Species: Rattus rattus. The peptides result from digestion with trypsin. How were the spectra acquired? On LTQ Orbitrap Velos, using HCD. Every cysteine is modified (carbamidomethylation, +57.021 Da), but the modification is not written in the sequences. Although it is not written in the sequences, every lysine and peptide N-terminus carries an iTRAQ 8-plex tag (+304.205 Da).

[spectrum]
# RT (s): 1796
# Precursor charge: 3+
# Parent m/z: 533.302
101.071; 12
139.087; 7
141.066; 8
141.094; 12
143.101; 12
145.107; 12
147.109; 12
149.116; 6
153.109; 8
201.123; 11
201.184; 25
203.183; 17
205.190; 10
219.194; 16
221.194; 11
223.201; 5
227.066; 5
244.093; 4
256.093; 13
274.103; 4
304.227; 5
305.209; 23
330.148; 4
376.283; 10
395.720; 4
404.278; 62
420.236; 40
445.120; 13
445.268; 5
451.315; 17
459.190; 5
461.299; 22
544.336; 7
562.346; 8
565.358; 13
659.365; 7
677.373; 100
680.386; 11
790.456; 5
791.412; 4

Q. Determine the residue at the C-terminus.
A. It is lysine (K).

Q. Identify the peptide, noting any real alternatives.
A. VGTDIQDNK - secure

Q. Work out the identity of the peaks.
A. 101.071 (immonium Q) | 244.093 (internal QD) | 256.093 (internal GTD-H2O) | 274.103 (internal GTD) | 305.209 (intact tag) | 376.283 (a1) | 395.720 (y4-H2O++) | 404.278 (b1) | 451.315 (y1) | 461.299 (b2) | 544.336 (b3-H2O) | 562.346 (b3) | 565.358 (y2) | 659.365 (b4-H2O) | 677.373 (b4) | 680.386 (y3) | 790.456 (b5) | 791.412 (y4-NH3)

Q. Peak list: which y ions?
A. y1, y2 and y3.

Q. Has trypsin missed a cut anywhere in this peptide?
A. No missed cleavages.